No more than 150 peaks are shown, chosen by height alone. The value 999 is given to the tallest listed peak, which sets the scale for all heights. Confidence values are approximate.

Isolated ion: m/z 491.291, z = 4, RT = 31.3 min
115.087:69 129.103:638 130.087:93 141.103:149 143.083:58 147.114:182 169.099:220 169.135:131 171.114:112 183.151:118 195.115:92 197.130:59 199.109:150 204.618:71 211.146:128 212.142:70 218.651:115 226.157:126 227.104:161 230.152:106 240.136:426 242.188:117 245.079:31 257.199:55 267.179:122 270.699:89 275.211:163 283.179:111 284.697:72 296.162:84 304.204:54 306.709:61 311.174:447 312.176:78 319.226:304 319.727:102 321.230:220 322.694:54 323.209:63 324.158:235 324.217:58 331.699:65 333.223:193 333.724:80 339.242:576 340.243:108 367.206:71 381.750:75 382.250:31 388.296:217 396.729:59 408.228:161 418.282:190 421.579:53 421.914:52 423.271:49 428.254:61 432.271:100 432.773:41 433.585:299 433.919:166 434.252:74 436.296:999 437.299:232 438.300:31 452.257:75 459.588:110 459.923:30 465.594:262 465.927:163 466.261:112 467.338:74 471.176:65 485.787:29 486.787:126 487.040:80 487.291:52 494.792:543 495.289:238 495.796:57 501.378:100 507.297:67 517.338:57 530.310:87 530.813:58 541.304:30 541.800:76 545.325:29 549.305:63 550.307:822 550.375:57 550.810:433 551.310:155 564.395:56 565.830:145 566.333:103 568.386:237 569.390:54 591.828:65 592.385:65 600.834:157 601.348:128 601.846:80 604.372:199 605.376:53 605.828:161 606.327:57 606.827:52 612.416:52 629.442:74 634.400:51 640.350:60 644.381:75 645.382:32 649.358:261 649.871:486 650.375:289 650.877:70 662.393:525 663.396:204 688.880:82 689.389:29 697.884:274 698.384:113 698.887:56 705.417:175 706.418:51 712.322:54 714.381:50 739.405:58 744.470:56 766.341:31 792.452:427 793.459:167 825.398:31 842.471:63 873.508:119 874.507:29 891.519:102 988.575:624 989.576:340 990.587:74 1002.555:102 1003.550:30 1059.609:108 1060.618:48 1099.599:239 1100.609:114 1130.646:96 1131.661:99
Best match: TKKPLPPTPEEDQILKK
Posterior probability: 99%
Modifications: none
Formula: C89H152N22O27
Explained intensity: 44%
Neutral mass: 1961.135 Da
Order not fixed by the main ion series: T1-K2, K3-L5
Labelled peaks: 129.103 = y1-H2O, 130.087 = y1-NH3, 147.114 = y1, 171.114 = b3-NH3^2, 212.142 = b2-H2O, 230.152 = b2, 257.199 = y2-H2O, 275.211 = y2, 284.697 = b5^2, 296.162 = PPT internal, 306.709 = y5-NH3^2, 324.217 = b6-H2O^2, 333.223 = b6^2, 333.724 = b6^2 M+1, 339.242 = KPL internal, 340.243 = KPL internal M+1, 367.206 = y9^3, 381.750 = b7^2, 382.250 = b7^2 M+1, 388.296 = y3, 423.271 = b8-H2O^2, 428.254 = y7-H2O^2, 432.271 = b8^2, 432.773 = b8^2 M+1, 436.296 = KPLP internal, 437.299 = KPLP internal M+1, 438.300 = KPLP internal M+2, 465.594 = y12^3, 465.927 = y12^3 M+1, 466.261 = y12^3 M+2, 467.338 = KKPL internal, 471.176 = PEED internal, 486.787 = precursor-H2O^4, 487.040 = precursor-NH3^4, 487.291 = precursor-NH3^4 M+1, 501.378 = y4, 541.304 = y9-H2O^2, 541.800 = y9-NH3^2, 545.325 = b10^2, 550.307 = y9^2, 550.375 = b5-H2O, 550.810 = y9^2 M+1, 551.310 = y9^2 M+2, 568.386 = b5, 569.390 = b5 M+1, 591.828 = y10-H2O^2, 600.834 = y10^2, 612.416 = y5-NH3, 629.442 = y5, 640.350 = y11-H2O^2, 649.358 = y11^2, 688.880 = y12-H2O^2, 697.884 = y12^2, 698.384 = y12^2 M+1, 698.887 = y12^2 M+2, 712.322 = PEEDQI internal, 744.470 = y6, 873.508 = y7, 874.507 = y7 M+1, 1002.555 = y8, 1003.550 = y8 M+1, 1099.599 = y9, 1100.609 = y9 M+1

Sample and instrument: Species of origin: Homo sapiens. The proteins were cleaved with trypsin. Fragmentation was done with HCD.